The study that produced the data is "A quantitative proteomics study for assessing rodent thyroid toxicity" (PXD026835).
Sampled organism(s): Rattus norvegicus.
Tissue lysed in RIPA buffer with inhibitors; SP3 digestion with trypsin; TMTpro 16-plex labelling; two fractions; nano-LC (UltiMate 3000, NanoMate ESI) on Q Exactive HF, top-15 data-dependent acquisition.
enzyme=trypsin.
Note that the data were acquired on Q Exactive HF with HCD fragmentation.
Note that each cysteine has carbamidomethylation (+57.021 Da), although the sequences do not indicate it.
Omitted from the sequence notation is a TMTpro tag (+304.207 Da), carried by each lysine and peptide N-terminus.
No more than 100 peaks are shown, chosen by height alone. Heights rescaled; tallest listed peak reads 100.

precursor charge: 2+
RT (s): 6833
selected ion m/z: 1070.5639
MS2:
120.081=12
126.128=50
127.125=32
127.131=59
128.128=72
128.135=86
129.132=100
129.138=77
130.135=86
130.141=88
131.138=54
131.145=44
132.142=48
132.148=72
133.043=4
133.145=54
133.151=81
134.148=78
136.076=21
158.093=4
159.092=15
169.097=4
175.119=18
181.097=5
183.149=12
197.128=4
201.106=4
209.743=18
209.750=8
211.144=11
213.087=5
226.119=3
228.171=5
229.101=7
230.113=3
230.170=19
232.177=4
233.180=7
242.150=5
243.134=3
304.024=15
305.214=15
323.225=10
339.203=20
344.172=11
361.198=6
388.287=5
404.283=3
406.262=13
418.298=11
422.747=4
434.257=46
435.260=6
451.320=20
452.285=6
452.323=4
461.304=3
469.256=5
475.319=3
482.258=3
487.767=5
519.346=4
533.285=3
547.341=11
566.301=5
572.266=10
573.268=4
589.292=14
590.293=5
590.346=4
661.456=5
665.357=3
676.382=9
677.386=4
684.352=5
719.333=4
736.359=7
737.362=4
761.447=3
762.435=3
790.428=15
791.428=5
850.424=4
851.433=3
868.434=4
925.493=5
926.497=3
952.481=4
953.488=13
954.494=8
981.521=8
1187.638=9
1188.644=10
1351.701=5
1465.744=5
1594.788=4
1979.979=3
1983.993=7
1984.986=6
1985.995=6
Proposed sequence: EIENYPLQLFPMWR (near certain)
PTMs: only the fixed ones
Theoretical neutral mass: 2139.1148 Da
Explained intensity: 82%
Bond coverage: 9 of 13
Source protein: Metalloreductase STEAP4 (Steap4, Q4V8K1)
Species: Rattus norvegicus
Neutral mass: 2139.113 Da
Interpreted peaks:
m/z 120.081: Imm-F
m/z 126.128: tag reporter
m/z 127.125: tag reporter
m/z 127.131: tag reporter
m/z 128.128: tag reporter
m/z 128.135: tag reporter
m/z 129.132: tag reporter
m/z 129.138: tag reporter
m/z 130.135: tag reporter
m/z 130.141: tag reporter
m/z 131.138: tag reporter
m/z 131.145: tag reporter
m/z 132.142: tag reporter
m/z 132.148: tag reporter
m/z 133.145: tag reporter
m/z 133.151: tag reporter
m/z 134.148: tag reporter
m/z 136.076: Imm-Y
m/z 158.093: y(1)-NH3
m/z 159.092: Imm-W
m/z 175.119: y(1)
m/z 305.214: tag ion
m/z 339.203: internal PLQ
m/z 344.172: y(2)-NH3
m/z 361.198: y(2)
m/z 406.262: a(1)
m/z 434.257: b(1)
m/z 435.260: b(1) isotope
m/z 452.285: internal PLQL
m/z 519.346: a(2)
m/z 547.341: b(2)
m/z 572.266: y(4)-NH3
m/z 573.268: y(4)-NH3 isotope
m/z 589.292: y(4)
m/z 590.293: y(4) isotope
m/z 676.382: b(3)
m/z 677.386: b(3) isotope
m/z 719.333: y(5)-NH3
m/z 736.359: y(5)
m/z 737.362: y(5) isotope
m/z 762.435: a(4)
m/z 790.428: b(4)
m/z 791.428: b(4) isotope
m/z 925.493: a(5)
m/z 926.497: a(5) isotope
m/z 953.488: b(5)
m/z 954.494: b(5) isotope
m/z 1187.638: y(9)
m/z 1188.644: y(9) isotope